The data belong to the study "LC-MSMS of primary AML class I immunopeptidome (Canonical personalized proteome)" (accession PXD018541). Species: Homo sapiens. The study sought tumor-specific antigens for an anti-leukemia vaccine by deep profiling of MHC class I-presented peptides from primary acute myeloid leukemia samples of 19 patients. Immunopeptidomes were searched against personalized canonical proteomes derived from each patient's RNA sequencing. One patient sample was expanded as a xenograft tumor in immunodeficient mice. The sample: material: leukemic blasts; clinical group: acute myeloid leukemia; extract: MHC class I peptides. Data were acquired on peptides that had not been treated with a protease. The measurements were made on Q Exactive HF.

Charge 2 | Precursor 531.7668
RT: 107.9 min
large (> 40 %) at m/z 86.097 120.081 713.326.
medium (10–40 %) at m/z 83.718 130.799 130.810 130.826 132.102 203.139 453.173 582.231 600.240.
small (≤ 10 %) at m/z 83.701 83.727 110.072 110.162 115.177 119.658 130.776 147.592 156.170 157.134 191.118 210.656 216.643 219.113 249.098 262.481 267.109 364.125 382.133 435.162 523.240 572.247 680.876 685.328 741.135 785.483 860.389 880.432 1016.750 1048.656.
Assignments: [(132.102, "y1"), (203.139, "y2"), (267.109, "b2"), (382.133, "b3"), (453.173, "b4"), (600.240, "b5"), (713.326, "b6"), (860.389, "b7"), (249.098, "b2-H2O"), (364.125, "b3-H2O"), (435.162, "b4-H2O"), (582.231, "b5-H2O"), (572.247, "a5"), (685.328, "a6"), (191.118, "AF-CO internal"), (219.113, "AF internal"), (86.097, "imm L/I"), (110.072, "imm H"), (120.081, "imm F")]
Ranking:
* EHDAFIFAL (secure, 99%)
Calculated monoisotopic mass: 1061.5182 Da | Matched intensity: 72% | Observed mass: 1061.519 Da | Residues the ladder does not order: E1-H2